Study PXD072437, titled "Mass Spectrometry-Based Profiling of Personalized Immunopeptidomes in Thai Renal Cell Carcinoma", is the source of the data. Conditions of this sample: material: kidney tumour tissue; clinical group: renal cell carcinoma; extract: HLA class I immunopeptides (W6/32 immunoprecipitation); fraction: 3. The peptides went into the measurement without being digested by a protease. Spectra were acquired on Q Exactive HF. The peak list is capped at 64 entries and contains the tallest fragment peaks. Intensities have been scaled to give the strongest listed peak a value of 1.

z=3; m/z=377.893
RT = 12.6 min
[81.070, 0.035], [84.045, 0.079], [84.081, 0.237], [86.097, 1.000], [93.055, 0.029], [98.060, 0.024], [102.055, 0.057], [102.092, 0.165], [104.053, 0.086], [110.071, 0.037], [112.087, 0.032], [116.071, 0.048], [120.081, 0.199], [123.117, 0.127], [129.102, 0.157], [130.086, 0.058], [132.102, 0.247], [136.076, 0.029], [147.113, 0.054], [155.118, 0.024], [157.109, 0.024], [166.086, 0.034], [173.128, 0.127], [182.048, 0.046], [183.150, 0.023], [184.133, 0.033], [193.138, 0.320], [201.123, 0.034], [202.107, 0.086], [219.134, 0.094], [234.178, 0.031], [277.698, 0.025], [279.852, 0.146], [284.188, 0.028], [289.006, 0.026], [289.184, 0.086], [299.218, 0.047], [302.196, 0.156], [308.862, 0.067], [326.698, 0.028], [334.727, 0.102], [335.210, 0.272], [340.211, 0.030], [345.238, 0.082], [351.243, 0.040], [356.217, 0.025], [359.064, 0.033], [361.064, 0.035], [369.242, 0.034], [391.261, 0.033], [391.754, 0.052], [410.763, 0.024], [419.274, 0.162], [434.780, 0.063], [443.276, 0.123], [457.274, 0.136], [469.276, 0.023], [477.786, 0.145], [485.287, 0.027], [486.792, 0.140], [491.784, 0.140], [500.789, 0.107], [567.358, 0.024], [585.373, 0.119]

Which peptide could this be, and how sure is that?
RIKRDIMSI (confidence 98%)

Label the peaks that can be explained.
{"84.081": "immonium K-NH3", "86.097": "immonium L/I", "104.053": "immonium M", "112.087": "immonium R-NH3", "132.102": "y1", "201.123": "y2-H2O", "219.134": "y2", "277.698": "b4++", "326.698": "b5-NH3++", "335.210": "b5++", "391.754": "b6++", "457.274": "b7++", "491.784": "b8-H2O++", "500.789": "b8++"}

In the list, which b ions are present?
b4, b5, b6, b7 and b8.

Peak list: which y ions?
y1 and y2.

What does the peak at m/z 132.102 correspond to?
The peak at m/z 132.102 is assigned to y1, which represents the last residue (I), charge 1+.

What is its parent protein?
Ubiquitin-conjugating enzyme E2 Z (UBE2Z, Q9H832), residues 103 to 111.